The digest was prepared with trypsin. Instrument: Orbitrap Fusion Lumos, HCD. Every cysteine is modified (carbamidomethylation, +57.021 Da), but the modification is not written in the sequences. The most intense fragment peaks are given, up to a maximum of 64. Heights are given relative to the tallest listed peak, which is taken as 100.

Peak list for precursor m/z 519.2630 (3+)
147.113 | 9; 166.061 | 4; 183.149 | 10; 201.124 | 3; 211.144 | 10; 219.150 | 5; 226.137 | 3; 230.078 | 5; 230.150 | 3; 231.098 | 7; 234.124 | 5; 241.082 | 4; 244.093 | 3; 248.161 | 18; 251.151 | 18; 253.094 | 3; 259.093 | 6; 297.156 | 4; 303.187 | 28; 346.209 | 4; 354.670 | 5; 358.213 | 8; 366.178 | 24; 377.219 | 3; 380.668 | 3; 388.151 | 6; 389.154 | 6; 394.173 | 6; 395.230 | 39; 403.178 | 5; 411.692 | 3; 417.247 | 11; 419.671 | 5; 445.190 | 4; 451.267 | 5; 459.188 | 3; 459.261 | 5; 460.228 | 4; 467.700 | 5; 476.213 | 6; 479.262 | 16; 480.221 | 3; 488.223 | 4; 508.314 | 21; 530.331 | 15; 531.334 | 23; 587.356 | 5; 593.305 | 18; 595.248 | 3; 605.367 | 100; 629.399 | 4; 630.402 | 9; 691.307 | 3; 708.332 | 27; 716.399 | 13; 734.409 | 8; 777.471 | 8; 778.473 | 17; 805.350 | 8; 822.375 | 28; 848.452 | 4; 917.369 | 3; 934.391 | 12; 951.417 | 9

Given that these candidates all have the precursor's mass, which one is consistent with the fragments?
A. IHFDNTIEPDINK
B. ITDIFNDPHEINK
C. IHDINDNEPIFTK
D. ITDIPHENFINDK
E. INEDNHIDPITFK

C, namely IHDINDNEPIFTK.

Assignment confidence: very strong, 99%
Matched peaks:
mz,ion
147.11,y1
248.16,y2
395.23,y3
508.31,y4
605.37,y5
303.19,y5²⁺
734.41,y6
848.45,y7
251.15,b2
366.18,b3
479.26,b4
593.31,b5
297.16,b5²⁺
708.33,b6
354.67,b6²⁺
822.38,b7
411.69,b7²⁺
951.42,b8
476.21,b8²⁺
230.15,y2-H2O
377.22,y3-H2O
587.36,y5-H2O
716.40,y6-H2O
691.31,b6-NH3
805.35,b7-NH3
403.18,b7-NH3²⁺
934.39,b8-NH3
467.70,b8-NH3²⁺
451.27,a4
183.15,int PI-CO
211.14,int PI
230.08,int ND
244.09,int NE
253.09,int HD
358.21,int PIF
459.26,int PIFT
480.22,int HDIN
Another precursor seems to contribute: EEFVLAAQK/2 at m/z 517.78, with b2 259.09, y3 346.21, y4 417.25, y5 530.33, y6 629.40